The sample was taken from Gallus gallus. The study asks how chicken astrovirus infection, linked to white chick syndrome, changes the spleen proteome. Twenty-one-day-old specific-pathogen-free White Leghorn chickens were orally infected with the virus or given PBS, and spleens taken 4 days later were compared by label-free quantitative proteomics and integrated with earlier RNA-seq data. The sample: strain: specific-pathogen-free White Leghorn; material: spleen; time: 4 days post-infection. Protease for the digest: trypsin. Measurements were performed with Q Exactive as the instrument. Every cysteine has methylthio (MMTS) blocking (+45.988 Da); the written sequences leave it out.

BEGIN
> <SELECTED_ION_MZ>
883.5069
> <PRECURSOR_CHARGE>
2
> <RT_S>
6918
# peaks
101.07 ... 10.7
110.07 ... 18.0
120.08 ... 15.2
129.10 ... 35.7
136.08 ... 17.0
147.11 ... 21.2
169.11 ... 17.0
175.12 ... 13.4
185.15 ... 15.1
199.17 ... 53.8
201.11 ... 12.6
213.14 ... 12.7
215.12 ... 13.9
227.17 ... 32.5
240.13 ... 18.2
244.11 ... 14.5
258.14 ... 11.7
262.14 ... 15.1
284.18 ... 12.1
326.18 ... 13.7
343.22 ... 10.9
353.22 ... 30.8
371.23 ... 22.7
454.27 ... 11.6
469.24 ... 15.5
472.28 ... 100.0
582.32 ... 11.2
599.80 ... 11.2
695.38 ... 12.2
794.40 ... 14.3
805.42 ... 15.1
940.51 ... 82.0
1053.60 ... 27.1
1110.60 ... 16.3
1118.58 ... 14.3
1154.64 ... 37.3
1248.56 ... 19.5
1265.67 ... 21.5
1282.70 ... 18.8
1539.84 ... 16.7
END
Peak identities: [(147.11, "y1 +K"), (262.14, "y2 +D"), (472.28, "y4 +PL"), (940.51, "y9"), (1053.60, "y10 +L"), (1154.64, "y11 +T"), (1282.70, "y12 +Q"), (1539.84, "y15 +GSI"), (371.23, "b4"), (1265.67, "y12-NH3"), (353.22, "b4-H2O"), (240.13, "int. IGS-H2O"), (258.14, "int. IGS"), (101.07, "imm. Q")]
Call: IIGSIQTLGPSNLPLDK
Match confidence: near certain
Theoretical neutral mass: 1764.9985 Da; Source protein: Angiotensin-converting enzyme (ACE, Q10751); Protein's organism: Gallus gallus